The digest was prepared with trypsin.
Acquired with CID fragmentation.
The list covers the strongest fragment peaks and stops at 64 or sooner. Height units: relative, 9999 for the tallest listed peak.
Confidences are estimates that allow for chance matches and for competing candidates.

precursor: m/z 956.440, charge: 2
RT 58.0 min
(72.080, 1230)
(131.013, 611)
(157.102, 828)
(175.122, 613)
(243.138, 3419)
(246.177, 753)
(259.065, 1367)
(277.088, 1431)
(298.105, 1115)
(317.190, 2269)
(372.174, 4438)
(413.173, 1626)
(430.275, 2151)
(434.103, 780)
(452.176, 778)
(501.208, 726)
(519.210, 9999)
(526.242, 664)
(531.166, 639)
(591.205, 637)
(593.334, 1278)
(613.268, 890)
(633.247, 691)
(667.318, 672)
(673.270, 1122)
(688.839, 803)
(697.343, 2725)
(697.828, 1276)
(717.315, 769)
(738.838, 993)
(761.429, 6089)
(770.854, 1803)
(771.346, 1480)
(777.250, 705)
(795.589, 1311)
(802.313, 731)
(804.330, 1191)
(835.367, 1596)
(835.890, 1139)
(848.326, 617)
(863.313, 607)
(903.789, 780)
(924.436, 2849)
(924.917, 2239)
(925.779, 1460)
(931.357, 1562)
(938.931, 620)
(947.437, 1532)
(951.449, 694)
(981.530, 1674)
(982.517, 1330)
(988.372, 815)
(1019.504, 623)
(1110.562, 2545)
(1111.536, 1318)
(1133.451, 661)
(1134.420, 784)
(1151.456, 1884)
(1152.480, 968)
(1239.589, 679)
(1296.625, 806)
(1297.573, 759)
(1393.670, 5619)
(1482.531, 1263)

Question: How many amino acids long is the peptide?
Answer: Residues: 17.

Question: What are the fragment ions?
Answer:
mz,ion
175.122,y1
317.190,y3
430.275,y4
593.334,y5
761.429,y7
981.530,y9
1110.562,y10
1239.589,y11
1296.625,y12
1393.670,y13
697.343,y13^2+
770.854,y14^2+
835.367,y15^2+
243.138,b2
372.174,b3
519.210,b4
931.357,b8
1151.456,b10
688.839,y13-NH3^2+
501.208,b4-H2O
1133.451,b10-H2O
924.436,p-CH4SO^2+
947.437,p-H2O^2+
633.247,internal-PGEEGY

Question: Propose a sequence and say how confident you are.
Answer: LEEM[+15.9949]PGEEGYPAYLAAR (0.99)

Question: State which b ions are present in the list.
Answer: b2, b3, b4, b8 and b10.